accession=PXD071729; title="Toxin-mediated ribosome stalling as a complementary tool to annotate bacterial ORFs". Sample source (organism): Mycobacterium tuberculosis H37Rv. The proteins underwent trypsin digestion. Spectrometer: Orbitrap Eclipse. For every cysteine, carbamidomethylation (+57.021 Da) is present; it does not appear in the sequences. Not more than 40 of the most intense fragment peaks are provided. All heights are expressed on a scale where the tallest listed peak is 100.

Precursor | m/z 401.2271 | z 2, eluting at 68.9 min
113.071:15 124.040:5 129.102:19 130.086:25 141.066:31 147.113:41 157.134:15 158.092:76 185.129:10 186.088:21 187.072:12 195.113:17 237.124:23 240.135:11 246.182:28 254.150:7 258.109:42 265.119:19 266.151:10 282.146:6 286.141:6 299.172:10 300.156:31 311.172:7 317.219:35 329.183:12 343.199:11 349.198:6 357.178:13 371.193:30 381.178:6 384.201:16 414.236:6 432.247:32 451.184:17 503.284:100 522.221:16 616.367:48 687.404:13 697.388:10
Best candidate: NALADAVK, near certain, 99%
PTMs: none | Molecular formula: C34H60N10O12 | Calculated monoisotopic mass: 800.4392 Da | Mass error: +0.5 ppm | Matched intensity: 72% | Source protein: Chaperonin GroEL 2 (groEL2, P9WPE7) | Position in protein: 20-27 | Neutral mass: 800.440 Da | Residues whose order the peaks leave open: none
Matched peaks:
113.071 15 unknown
124.040 5 unknown
129.102 19 y1-18
130.086 25 y1-17
141.066 31 unknown
147.113 41 y1
157.134 15 int AL-28
158.092 76 a2
185.129 10 int AL
186.088 21 b2
187.072 12 int AD
195.113 17 unknown
237.124 23 unknown
240.135 11 unknown
246.182 28 y2
254.150 7 unknown
258.109 42 int ADA
265.119 19 unknown
266.151 10 unknown
282.146 6 b3-17
286.141 6 int DAV
299.172 10 b3
300.156 31 int LAD
311.172 7 unknown
317.219 35 y3
329.183 12 unknown
343.199 11 unknown
349.198 6 unknown
357.178 13 int ADAV
371.193 30 int ALAD
381.178 6 unknown
384.201 16 unknown
414.236 6 y4-18
432.247 32 y4
451.184 17 unknown
503.284 100 y5
522.221 16 unknown
616.367 48 y6
687.404 13 y7
697.388 10 unknown